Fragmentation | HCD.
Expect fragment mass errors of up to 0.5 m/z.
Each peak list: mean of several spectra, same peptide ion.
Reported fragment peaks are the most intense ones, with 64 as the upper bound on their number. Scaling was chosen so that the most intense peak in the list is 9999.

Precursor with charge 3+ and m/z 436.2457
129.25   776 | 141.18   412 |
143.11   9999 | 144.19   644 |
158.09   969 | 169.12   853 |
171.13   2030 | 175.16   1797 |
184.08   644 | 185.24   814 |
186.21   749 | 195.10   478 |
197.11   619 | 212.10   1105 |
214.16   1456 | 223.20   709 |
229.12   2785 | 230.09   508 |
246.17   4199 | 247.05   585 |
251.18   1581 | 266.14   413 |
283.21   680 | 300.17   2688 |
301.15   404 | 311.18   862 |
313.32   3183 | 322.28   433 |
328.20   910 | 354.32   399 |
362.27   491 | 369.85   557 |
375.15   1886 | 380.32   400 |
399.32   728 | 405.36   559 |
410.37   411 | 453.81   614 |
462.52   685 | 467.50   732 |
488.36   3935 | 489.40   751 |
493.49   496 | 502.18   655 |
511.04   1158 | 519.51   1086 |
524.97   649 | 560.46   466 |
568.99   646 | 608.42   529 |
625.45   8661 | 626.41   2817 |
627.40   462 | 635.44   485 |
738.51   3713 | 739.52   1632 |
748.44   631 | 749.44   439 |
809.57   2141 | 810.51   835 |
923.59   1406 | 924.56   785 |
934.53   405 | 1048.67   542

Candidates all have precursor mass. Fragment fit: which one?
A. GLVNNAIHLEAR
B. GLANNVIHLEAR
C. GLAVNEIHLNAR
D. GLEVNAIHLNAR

Answer: A (GLVNNAIHLEAR). How many b and y ions does each candidate match? 16 for A, 11 for B, 6 for C and 8 for D.

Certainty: firm, 99%
Ions assigned:
175.16 y1
246.17 y2
375.15 y3
488.36 y4
625.45 y5
313.32 y5 2+
738.51 y6
369.85 y6 2+
809.57 y7
405.36 y7 2+
923.59 y8
462.52 y8 2+
519.51 y9 2+
568.99 y10 2+
171.13 b2
410.37 b8 2+
229.12 y2-NH3
608.42 y5-NH3
143.11 a2
489.40 y4 isotope
626.41 y5 isotope
739.52 y6 isotope
810.51 y7 isotope
924.56 y8 isotope